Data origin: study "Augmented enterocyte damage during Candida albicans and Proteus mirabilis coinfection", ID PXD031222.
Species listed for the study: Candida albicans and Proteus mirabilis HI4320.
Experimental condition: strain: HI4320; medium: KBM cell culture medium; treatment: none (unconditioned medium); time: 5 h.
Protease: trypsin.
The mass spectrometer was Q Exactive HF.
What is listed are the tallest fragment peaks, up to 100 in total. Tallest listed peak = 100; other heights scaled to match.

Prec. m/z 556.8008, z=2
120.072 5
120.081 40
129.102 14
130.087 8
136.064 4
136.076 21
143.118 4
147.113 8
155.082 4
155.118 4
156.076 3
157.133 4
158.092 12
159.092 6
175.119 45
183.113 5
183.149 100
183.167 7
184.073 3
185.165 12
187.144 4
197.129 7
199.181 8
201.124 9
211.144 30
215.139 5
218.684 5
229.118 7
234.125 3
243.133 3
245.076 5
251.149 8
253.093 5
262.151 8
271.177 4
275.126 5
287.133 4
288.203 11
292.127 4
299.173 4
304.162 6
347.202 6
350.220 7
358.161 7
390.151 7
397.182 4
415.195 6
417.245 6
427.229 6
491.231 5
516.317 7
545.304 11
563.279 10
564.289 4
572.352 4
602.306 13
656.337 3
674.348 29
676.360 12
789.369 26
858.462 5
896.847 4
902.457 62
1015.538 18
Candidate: PIIDELQER
Posterior probability: 99%
PTMs: none
Elemental formula: C48H81N13O17
Monoisotopic mass: 1111.5873 Da
Source protein: Biosynthetic arginine decarboxylase (speA, B4F1A4)
Residues: 448-456
Taxon: Proteus mirabilis
Neutral mass: 1111.587 Da
Fragment matches: y1 at 175.119; y2 at 304.162; y4 at 545.304; y5 at 674.348; y6 at 789.369; y7 at 902.457; y8 at 1015.538; b2 at 211.144; y1-NH3 at 158.092; y2-NH3 at 287.133; y3-NH3 at 415.195; y5-H2O at 656.337; a2 at 183.149; internal ID-CO at 201.124; internal EL-CO at 215.139; internal ID at 229.118; internal EL at 243.133; internal DE at 245.076; internal IDE at 358.161